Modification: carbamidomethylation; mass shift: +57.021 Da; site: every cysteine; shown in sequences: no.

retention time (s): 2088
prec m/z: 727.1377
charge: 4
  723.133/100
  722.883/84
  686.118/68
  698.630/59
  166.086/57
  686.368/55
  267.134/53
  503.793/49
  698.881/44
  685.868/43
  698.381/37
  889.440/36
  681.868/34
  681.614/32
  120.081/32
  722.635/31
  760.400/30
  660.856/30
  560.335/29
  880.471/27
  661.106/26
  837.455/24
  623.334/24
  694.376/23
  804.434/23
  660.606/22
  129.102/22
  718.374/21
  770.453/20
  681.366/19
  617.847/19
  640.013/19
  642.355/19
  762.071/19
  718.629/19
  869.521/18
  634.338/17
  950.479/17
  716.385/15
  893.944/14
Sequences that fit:
1. DGSRLIKVHLDKAQQNNVEHKVETF 0.99
Modifications: none
Calculated mass: 2904.5206 Da
Error: +0.4 ppm
Cleavages seen: 15 of 24
Source protein: Small ribosomal subunit protein eS7 (RPS7, P62081)
Organism: Homo sapiens
Observed mass: 2904.522 Da
Stretches of unproven order: G2-I6, K12-N17
Labelled peaks:
ion	m/z
precursor-NH3++++ isotope	723.133
precursor-NH3++++	722.883
y24++++ isotope	698.630
y1	166.086
y2	267.134
b9++	503.793
y24++++ 2nd isotope	698.881
y24++++	698.381
y7	889.440
imm(F)	120.081
precursor-H2O++++	722.635
y6	760.400
b10++	560.335
b23+++	880.471
b22+++	837.455
y5	623.334
b21+++	804.434
b7	770.453
b11++	617.847
b17+++	640.013
b6	642.355
b8	869.521
y16++	950.479
y15++	893.944

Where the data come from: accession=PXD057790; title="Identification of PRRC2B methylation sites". The sample was sourced from Homo sapiens. Anti-HA immunoprecipitation from HEK 293T cells; S-trap digestion with chymotrypsin, reduction and alkylation, Oasis HLB cleanup; nanoAcquity nanoLC on Q Exactive Plus, DDA Top10; Proteome Discoverer search for arginine methylation. Sample conditions: strain: HEK 293T; extract: chymotrypsin digest. The peptides come from proteins digested with chymotrypsin. Fragmented by HCD.